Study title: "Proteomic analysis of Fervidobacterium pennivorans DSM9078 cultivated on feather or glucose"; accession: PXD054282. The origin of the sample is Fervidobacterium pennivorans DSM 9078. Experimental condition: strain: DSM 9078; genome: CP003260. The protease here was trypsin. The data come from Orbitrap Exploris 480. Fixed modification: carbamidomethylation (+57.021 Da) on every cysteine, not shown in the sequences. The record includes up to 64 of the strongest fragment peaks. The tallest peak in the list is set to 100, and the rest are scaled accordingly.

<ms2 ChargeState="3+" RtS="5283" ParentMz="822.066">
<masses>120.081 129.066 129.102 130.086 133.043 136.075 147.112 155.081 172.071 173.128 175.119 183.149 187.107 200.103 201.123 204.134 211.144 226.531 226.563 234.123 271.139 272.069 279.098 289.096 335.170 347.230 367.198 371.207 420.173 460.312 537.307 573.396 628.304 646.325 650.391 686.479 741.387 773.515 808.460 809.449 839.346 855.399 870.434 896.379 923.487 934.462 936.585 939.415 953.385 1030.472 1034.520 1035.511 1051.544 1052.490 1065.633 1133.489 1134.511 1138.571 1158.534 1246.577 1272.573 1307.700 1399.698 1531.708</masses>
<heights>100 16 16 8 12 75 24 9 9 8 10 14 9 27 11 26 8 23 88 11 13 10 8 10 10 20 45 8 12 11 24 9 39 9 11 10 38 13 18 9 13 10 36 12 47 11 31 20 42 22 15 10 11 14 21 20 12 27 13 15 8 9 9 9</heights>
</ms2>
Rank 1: GAAYTTVGNVMNFSQN[+0.9840]GTLGIYGK
How sure: 0.98
Competing matches: none in contention
Modified residues: deamidation on N16; Formula: C108H166N28O36S; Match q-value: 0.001; Observed mass: 2463.176 Da; Residues whose order the peaks leave open: G1-A2, Y4-V10, N12-F13, G17-T18, G20-I21
Fragment ions:
147.112 → y1
204.134 → y2
367.198 → y3
537.307 → y5
650.391 → y6
808.460 → y8
923.487 → y9
1051.544 → y10
1138.571 → y11
1399.698 → y13
129.066 → b2
200.103 → b3
934.462 → b10
129.102 → y1-H2O
130.086 → y1-NH3
187.107 → y2-NH3
1034.520 → y10-NH3
646.325 → b7-H2O
172.071 → int(GN)
173.128 → int(TV-CO)
201.123 → int(TV)
271.139 → int(VGN)
120.081 → imm F
136.075 → imm Y